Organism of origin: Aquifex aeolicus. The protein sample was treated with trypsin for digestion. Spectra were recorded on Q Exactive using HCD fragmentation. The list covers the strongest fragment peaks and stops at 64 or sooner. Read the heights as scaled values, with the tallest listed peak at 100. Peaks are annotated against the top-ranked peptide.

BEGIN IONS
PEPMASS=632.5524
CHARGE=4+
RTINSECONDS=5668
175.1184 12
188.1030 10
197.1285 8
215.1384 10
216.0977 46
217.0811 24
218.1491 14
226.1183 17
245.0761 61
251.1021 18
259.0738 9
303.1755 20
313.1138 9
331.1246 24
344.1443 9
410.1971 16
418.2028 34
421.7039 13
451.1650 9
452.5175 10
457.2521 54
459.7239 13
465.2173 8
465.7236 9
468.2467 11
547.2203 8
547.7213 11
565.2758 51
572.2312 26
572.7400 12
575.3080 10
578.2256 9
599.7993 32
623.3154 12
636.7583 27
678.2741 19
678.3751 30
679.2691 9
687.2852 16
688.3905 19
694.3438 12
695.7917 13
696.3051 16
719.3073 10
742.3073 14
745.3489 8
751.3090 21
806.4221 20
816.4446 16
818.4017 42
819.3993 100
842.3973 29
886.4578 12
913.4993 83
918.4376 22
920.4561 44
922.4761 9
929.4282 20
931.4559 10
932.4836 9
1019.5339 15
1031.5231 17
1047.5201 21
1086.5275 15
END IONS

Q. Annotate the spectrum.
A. 218.15 y(2)+ | 457.25 y(8)++ | 468.25 internal-PQLE | 572.23 b(9)++ | 575.31 y(5)+ | 623.32 b(5)+ | 636.76 b(10)++ | 678.27 b(11)-H2O++ | 687.29 b(11)++ | 688.39 y(6)+ | 742.31 b(12)-H2O++ | 751.31 b(12)++ | 816.44 y(7)+ | 913.50 y(8)+

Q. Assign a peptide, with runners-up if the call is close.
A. HKDLEEM[Oxidation]EDETQLPQLEVEAK (confidence 0.99)